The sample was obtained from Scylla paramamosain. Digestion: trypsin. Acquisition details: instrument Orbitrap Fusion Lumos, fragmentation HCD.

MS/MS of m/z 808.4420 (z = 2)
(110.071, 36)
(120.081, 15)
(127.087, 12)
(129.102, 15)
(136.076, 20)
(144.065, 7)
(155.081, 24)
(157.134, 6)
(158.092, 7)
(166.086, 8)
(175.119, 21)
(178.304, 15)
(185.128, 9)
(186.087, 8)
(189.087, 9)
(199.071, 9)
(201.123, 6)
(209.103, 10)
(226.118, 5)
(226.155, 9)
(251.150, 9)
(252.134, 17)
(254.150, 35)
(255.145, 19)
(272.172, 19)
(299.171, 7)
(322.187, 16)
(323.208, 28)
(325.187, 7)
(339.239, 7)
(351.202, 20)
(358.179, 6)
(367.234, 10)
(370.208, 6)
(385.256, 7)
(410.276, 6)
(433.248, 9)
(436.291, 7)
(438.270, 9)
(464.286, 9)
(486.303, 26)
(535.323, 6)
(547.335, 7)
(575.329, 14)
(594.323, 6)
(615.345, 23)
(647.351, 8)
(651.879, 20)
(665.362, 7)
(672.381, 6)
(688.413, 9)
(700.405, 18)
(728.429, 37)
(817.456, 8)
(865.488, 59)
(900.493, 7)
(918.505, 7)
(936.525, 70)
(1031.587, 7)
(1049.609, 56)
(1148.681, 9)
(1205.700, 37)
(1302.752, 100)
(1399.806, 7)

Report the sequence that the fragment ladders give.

Neutral precursor mass: 1614.869 Da, from m/z 808.4420 at charge 2+.

y ladder (C-terminus first), start = water + proton (19.018):
y1 175.119: +156.101 = R
y2 272.172: +97.053 = P
y3 385.256: +113.084 = L/I
y4 486.303: +101.047 = T
y5 615.345: +129.042 = E
y6 728.429: +113.084 = L/I
y7 865.488: +137.059 = H
y8 936.525: +71.037 = A
y9 1049.609: +113.084 = L/I
y10 1148.681: +99.072 = V
y11 1205.700: +57.019 = G
y12 1302.752: +97.052 = P
y13 1399.806: +97.054 = P
MH+ minus the last y ion: 216.07 = perhaps D + T, or E + S (order unknown)

What the steps support is (216.07 Da)PPGVLAHLETLPR; they leave the rest open. L is written for L/I.

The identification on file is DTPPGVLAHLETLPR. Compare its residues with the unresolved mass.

216.07: DT, 216.075 by calculation
Total: 1614.873 Da calculated, 1614.869 Da from the precursor.

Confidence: very high, 99%
Peak identities: H immonium = 110.071; internal PG-28 = 127.087; internal PG = 155.081; internal LA-28 = 157.134; y1-17 = 158.092; y1 = 175.119; internal LA = 185.128; a2 = 189.087; b2-18 = 199.071; internal AH = 209.103; internal HL = 251.150; internal PPG = 252.134; internal PGV = 254.150; y2-17 = 255.145; y2 = 272.172; internal LAH = 322.187; internal PPGV = 351.202; internal PGVL = 367.234; y3 = 385.256; y7^2 = 433.248; internal PGVLA = 438.270; internal PPGVL = 464.286; y4 = 486.303; internal PPGVLA = 535.323; internal PGVLAH = 575.329; y5 = 615.345; y12^2 = 651.879; y13^2 = 700.405; y6 = 728.429; y7 = 865.488; y8 = 936.525; y9 = 1049.609; y10 = 1148.681; y11 = 1205.700; y12 = 1302.752; y13 = 1399.806